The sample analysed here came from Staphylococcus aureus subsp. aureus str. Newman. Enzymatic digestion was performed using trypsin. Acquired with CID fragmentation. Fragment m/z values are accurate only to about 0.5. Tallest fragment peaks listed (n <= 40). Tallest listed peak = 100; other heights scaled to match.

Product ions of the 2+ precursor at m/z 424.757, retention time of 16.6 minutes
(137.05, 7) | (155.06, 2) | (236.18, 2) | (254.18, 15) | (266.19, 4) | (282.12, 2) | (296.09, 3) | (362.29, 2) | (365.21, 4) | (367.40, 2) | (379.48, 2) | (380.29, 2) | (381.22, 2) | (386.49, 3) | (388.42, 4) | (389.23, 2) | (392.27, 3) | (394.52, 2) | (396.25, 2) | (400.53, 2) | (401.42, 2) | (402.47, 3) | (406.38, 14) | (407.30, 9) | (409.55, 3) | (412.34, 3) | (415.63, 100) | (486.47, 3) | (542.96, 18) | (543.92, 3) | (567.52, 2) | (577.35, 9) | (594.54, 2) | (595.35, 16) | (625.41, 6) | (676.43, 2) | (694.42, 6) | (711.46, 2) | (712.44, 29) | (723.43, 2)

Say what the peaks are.
415.63 (precursor-H2O²⁺), 712.44 (y6), 595.35 (b5), 254.18 (y2), 577.35 (b5-H2O), 137.05 (y1-H2O), 625.41 (y5), 365.21 (y3-H2O), 236.18 (y2-H2O), 155.06 (y1), 676.43 (b6-H2O)

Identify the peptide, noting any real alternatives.
* K(+8)SLEEVK(+8) 99%